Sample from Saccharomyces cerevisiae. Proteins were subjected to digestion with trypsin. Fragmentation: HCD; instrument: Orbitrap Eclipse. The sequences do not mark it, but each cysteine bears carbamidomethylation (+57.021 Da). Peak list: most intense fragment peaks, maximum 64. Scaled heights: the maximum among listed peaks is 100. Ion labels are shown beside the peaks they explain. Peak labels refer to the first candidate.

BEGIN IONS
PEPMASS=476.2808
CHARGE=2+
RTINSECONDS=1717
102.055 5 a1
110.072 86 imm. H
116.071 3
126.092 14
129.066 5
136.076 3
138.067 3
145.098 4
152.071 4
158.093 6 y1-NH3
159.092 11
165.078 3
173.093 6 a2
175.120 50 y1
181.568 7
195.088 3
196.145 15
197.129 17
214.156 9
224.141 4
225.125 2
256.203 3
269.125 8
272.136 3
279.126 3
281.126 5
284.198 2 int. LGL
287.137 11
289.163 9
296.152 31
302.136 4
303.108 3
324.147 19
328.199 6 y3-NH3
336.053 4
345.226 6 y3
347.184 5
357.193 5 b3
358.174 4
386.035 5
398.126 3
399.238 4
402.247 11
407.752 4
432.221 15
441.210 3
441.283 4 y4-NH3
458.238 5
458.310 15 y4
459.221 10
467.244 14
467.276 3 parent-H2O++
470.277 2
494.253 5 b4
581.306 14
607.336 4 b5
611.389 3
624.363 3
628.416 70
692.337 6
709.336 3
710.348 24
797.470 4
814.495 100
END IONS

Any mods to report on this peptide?
The answer is no.

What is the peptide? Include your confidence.
EARHLGLR
Confidence: 0.95

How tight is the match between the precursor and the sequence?
The m/z calculates to 476.2778, so the error is +6.4 ppm.

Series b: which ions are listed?
b3, b4 and b5.

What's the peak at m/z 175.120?
m/z 175.120, ion y1, the last residue (R), charge 1+.